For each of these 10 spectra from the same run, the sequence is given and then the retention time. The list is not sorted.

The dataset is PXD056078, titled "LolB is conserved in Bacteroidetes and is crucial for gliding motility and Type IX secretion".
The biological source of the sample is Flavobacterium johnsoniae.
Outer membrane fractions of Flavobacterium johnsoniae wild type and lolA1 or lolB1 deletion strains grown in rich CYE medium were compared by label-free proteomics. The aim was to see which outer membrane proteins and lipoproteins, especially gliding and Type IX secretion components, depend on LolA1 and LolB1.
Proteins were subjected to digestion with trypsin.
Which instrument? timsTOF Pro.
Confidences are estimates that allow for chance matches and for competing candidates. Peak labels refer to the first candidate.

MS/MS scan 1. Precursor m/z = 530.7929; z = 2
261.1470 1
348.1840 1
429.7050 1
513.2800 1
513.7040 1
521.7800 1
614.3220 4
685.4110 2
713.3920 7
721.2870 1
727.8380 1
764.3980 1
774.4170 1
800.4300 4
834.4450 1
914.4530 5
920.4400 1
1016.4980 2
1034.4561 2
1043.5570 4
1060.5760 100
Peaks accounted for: y3+ (348.1840); b4+ (513.2800); parent-H2O++ (521.7800); b5+ (614.3220); b6+ (713.3920); b7+ (800.4300); b8+ (914.4530); parent+ (1060.5760)
Proposed sequence: RINETVSNK (prob. 0.99)
Retention time: 8.1 min

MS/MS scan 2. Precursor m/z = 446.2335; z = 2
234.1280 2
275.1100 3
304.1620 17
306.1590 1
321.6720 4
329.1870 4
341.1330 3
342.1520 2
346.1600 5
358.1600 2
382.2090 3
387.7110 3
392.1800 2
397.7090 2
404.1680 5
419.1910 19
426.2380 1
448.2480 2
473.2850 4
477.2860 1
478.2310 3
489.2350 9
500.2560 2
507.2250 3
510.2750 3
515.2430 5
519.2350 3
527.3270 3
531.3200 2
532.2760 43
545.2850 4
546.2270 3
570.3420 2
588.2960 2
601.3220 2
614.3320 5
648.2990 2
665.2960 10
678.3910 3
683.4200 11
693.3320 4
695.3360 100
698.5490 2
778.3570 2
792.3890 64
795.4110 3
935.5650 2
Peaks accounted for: y2+ (304.1620); LDE internal (358.1600); YLD internal (392.1800); y3+ (419.1910); b4+ (473.2850); PYLD internal (489.2350); y4-NH3+ (515.2430); y4+ (532.2760); b5+ (588.2960); y5+ (695.3360); y6+ (792.3890)
Proposed sequence: VPYLDER (prob. 0.99)
Retention time: 24.2 min

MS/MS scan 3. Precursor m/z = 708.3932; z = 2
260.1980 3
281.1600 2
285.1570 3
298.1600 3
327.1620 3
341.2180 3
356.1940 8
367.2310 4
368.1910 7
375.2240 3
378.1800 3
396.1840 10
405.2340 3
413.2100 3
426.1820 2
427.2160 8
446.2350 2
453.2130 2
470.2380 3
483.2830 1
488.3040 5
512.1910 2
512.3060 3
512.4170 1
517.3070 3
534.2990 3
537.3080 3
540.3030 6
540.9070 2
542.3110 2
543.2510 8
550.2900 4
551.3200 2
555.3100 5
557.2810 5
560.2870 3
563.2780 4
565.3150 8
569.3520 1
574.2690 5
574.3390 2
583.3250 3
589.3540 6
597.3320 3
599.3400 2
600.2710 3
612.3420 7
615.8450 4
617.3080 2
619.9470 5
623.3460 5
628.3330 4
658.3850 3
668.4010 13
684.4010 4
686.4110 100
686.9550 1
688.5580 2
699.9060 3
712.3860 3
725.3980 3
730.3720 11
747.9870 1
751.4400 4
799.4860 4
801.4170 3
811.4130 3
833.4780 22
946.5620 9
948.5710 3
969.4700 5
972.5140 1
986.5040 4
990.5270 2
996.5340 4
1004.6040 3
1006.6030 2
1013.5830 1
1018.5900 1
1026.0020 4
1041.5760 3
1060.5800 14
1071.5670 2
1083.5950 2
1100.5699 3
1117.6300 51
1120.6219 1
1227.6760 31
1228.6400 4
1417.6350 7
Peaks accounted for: y2+ (260.1980); b3-H2O+ (281.1600); GGGL internal (285.1570); b4+ (356.1940); y3+ (375.2240); b5-NH3+ (396.1840); b5+ (413.2100); b6-NH3+ (453.2130); b6+ (470.2380); y4+ (488.3040); PTIDI internal (540.3030); b7-H2O+ (565.3150); b7+ (583.3250); y5+ (589.3540); y12++ (623.3460); y6-H2O+ (668.4010); y6+ (686.4110); b8-H2O+ (712.3860); y7+ (833.4780); y8+ (946.5620); a11+ (1013.5830); b11+ (1041.5760); y11+ (1117.6300); y12-H2O+ (1227.6760)
Proposed sequence: GLQGGGLFPTIDIK (prob. 0.99)
Retention time: 47.8 min

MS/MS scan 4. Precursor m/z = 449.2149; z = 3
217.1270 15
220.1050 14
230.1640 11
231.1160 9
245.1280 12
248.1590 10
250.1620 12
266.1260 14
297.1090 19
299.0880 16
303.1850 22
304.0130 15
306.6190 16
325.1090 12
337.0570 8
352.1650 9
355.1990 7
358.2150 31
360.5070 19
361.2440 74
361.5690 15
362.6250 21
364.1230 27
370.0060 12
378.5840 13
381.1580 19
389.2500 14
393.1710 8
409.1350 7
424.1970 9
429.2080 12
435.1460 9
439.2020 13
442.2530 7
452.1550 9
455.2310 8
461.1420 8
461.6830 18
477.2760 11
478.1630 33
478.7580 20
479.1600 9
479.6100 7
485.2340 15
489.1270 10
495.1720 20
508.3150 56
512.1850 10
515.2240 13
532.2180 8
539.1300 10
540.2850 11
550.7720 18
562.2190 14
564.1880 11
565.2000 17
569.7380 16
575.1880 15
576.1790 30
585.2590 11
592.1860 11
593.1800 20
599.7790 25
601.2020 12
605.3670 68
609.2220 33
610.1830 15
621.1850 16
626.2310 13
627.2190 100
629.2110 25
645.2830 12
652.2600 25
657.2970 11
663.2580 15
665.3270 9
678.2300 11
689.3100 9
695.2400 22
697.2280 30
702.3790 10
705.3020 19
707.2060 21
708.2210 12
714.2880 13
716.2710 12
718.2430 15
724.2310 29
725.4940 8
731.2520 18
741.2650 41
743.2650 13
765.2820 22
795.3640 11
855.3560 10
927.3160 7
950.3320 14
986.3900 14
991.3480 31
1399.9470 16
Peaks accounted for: y2+ (248.1590); y5++ (303.1850); PFI internal (358.2150); y3+ (361.2440); b6-NH3++ (362.6250); b4-NH3+ (495.1720); y4+ (508.3150); b4+ (512.1850); y9++ (550.7720); y5+ (605.3670); b5-NH3+ (610.1830); b5+ (627.2190); y6-NH3+ (702.3790); b6-NH3+ (724.2310); b6+ (741.2650)
Proposed sequence: MNHEDNPFITK (prob. 0.99)
Retention time: 22.3 min

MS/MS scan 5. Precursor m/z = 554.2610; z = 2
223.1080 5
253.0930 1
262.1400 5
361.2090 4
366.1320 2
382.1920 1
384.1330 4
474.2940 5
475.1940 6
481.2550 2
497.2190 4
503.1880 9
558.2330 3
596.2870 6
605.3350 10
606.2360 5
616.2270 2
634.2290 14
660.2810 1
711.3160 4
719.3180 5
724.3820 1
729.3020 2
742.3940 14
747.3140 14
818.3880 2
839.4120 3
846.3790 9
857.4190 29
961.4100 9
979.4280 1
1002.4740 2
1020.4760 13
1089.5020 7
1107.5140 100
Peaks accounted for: a2+ (223.1080); DH internal (253.0930); y2+ (262.1400); y3+ (361.2090); b3+ (366.1320); HML internal (382.1920); DHM internal (384.1330); y4+ (474.2940); a4+ (475.1940); DHML internal (497.2190); b4+ (503.1880); y5+ (605.3350); a5+ (606.2360); b5-H2O+ (616.2270); b5+ (634.2290); a6+ (719.3180); y6-H2O+ (724.3820); b6-H2O+ (729.3020); y6+ (742.3940); b6+ (747.3140); a7+ (818.3880); y7-H2O+ (839.4120); b7+ (846.3790); y7+ (857.4190); b8+ (961.4100); y8-H2O+ (1002.4740); y8+ (1020.4760); parent+ (1107.5140)
Proposed sequence: SYDHMLVDK (prob. 0.99)
Retention time: 20.2 min

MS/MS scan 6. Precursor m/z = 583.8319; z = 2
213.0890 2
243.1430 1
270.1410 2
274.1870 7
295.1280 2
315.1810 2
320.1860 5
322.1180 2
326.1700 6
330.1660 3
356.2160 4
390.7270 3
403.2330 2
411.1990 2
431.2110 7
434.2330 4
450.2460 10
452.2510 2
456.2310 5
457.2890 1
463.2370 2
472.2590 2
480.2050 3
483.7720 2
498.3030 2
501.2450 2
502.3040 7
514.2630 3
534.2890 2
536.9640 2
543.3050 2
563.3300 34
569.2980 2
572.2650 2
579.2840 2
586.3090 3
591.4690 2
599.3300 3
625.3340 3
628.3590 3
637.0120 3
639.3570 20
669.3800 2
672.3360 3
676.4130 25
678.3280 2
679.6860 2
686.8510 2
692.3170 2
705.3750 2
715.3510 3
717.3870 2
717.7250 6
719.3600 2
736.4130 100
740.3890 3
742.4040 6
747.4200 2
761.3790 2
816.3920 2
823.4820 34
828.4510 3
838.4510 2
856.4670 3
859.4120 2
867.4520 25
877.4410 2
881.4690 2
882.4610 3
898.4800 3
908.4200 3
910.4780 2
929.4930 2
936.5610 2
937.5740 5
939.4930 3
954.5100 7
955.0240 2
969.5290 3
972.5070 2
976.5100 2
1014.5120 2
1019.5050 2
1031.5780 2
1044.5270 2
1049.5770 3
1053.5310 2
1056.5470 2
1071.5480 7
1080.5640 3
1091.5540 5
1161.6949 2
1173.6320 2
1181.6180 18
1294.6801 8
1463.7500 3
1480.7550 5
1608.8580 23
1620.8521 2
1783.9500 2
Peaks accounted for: b2-H2O+ (213.0890); b3-H2O+ (326.1700); y3+ (450.2460); ILFQ internal (502.3040); y4+ (563.3300); y5+ (676.4130); y6+ (823.4820); y7+ (936.5610)
Proposed sequence: ETIFILFQR (prob. 0.99)
Retention time: 51.8 min

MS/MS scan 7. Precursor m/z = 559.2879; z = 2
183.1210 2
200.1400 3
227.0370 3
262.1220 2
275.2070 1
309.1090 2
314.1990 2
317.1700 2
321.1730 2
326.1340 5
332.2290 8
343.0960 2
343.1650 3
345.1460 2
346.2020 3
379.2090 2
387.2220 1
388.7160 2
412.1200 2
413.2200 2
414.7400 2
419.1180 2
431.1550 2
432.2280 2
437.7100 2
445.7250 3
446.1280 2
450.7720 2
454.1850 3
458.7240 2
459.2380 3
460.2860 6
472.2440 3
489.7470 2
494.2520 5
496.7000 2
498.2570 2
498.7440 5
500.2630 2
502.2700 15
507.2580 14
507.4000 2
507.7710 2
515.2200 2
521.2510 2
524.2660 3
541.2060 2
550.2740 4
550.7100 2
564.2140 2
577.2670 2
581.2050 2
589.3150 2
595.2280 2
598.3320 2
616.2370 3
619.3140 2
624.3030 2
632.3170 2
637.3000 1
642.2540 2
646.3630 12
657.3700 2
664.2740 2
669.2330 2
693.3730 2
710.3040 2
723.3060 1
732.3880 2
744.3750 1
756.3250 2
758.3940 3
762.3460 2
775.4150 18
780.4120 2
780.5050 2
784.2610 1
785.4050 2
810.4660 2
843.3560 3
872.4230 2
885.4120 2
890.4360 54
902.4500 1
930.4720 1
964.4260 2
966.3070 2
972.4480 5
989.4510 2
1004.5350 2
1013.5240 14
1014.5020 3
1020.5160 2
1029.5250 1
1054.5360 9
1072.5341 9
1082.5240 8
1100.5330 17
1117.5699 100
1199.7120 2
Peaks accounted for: a2+ (200.1400); y2+ (275.2070); b3-NH3+ (326.1340); y3+ (332.2290); b3+ (343.1650); y6-H2O++ (379.2090); DEW internal (431.1550); y7++ (445.7250); b4-H2O+ (454.1850); y4+ (460.2860); WQGK internal (500.2630); y8++ (502.2700); parent-H2O++ (550.2740); y5+ (646.3630); y6-NH3+ (758.3940); y6+ (775.4150); b7+ (843.3560); y7-H2O+ (872.4230); y7+ (890.4360); parent+ (1117.5699)
Proposed sequence: NLDEWQGKK (prob. 0.99)
Retention time: 16.1 min

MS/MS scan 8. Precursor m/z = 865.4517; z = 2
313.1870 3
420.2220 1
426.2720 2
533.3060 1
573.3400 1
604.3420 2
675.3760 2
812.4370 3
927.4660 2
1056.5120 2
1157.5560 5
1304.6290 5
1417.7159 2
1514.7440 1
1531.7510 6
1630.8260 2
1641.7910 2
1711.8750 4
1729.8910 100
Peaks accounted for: b3+ (313.1870); y4+ (420.2220); b4+ (426.2720); y5+ (533.3060); b5+ (573.3400); y6+ (604.3420); y7+ (675.3760); y8+ (812.4370); y9+ (927.4660); y10+ (1056.5120); y11+ (1157.5560); y12+ (1304.6290); y13+ (1417.7159); y14-NH3+ (1514.7440); y14+ (1531.7510); y15+ (1630.8260); parent+ (1729.8910)
Proposed sequence: VVNLFTEDHAALTGSR (prob. 0.99)
Retention time: 35.2 min

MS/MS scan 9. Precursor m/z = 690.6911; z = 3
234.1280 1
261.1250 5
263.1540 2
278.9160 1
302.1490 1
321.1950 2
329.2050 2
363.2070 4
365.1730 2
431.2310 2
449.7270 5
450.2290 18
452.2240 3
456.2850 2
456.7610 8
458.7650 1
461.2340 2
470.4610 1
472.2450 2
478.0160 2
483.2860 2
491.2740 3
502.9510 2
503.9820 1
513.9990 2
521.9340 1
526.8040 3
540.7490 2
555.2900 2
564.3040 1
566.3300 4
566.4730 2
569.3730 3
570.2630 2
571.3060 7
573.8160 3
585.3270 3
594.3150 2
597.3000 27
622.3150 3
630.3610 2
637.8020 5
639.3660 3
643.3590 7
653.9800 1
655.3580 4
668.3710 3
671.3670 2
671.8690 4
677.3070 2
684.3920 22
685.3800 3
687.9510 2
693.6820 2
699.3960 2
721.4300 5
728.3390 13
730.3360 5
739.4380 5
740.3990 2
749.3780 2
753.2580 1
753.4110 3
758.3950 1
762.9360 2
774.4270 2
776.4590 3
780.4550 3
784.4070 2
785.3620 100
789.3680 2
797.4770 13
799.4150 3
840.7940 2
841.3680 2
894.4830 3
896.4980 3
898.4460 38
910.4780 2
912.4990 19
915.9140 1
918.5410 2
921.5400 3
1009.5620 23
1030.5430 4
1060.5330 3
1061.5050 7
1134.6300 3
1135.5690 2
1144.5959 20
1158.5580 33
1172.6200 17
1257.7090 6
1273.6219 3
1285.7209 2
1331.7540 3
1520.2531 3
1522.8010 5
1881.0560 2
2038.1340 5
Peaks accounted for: PY internal (261.1250); PYLG internal (431.2310); y8++ (449.7270); y4+ (450.2290); KDVI internal (456.2850); b8++ (456.7610); b4+ (472.2450); b5+ (571.3060); y5+ (597.3000); b11++ (643.3590); b12++ (671.8690); b6+ (684.3920); y6+ (728.3390); b7-NH3+ (780.4550); y7+ (785.3620); b7+ (797.4770); b8-H2O+ (894.4830); y8+ (898.4460); b8+ (912.4990); b9+ (1009.5620); y9+ (1061.5050); y10+ (1158.5580); b10+ (1172.6200); a11+ (1257.7090); b11+ (1285.7209)
Proposed sequence: VEKDVILDPYLGMFSTSR (prob. 0.99)
Retention time: 48.3 min

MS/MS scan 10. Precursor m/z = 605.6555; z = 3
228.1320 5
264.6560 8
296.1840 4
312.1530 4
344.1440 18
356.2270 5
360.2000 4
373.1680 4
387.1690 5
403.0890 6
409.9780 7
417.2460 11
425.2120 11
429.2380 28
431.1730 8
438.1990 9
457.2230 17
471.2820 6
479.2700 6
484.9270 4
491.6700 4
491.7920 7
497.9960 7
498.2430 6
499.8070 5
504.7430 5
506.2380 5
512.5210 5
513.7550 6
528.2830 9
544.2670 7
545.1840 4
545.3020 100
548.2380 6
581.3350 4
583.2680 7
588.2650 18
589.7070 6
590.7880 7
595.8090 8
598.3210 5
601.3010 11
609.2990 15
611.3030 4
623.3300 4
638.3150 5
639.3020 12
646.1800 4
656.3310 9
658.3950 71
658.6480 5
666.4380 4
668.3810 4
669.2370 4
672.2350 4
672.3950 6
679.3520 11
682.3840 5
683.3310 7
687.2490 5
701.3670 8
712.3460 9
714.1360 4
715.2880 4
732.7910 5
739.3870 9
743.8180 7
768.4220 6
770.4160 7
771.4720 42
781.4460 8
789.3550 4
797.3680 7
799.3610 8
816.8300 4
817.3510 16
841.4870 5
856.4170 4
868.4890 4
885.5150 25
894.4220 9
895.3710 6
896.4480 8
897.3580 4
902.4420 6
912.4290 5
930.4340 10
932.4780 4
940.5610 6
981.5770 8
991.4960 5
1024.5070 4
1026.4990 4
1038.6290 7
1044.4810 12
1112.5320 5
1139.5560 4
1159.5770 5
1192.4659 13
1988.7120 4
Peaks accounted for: LN internal (228.1320); b3+ (344.1440); y3+ (417.2460); DDIS internal (431.1730); b4+ (457.2230); y8++ (499.8070); y4-NH3+ (528.2830); b5+ (544.2670); y4+ (545.3020); y5+ (658.3950); y6+ (771.4720); b8-H2O+ (799.3610); b8+ (817.3510); y7-NH3+ (868.4890); y7+ (885.5150); a9+ (902.4420); b9-H2O+ (912.4290); b9+ (930.4340); y8-NH3+ (981.5770); b10+ (1044.4810); b11-H2O+ (1139.5560)
Proposed sequence: LDDISTDGLNLIQEIR (prob. 0.99)
Retention time: 51.1 min